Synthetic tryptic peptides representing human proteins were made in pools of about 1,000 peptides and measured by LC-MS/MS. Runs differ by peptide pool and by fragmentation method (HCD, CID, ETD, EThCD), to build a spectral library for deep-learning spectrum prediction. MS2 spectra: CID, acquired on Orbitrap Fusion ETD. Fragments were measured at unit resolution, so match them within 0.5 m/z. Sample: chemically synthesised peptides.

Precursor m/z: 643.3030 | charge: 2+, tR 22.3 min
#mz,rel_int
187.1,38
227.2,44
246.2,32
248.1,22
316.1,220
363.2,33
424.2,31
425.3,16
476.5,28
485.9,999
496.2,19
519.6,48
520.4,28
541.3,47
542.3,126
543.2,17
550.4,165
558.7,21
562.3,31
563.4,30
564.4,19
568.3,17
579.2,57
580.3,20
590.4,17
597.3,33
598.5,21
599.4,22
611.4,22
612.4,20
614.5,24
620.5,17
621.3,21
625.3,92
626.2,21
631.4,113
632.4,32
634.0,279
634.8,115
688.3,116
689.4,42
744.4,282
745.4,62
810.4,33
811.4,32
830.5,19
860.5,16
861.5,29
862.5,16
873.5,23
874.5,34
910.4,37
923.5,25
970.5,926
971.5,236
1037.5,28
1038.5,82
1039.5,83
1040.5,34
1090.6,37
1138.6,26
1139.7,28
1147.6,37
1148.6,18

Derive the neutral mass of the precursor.
Taking the proton mass 1.00728 off the m/z and then multiplying by 2 gives 1284.591 Da.

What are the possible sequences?
1. DAEPEPGNLSEK [confident]

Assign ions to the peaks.
363.2 y_3; 590.4 y_5; 744.4 y_7; 873.5 y_8; 970.5 y_9; 485.9 y_9^2; 550.4 y_10^2; 187.1 b_2; 316.1 b_3; 542.3 b_5; 810.4 b_8; 923.5 b_9; 621.3 b_6-H2O; 634.0 parent-H2O^2; 543.2 b_5 13C; 745.4 y_7 13C; 971.5 y_9 13C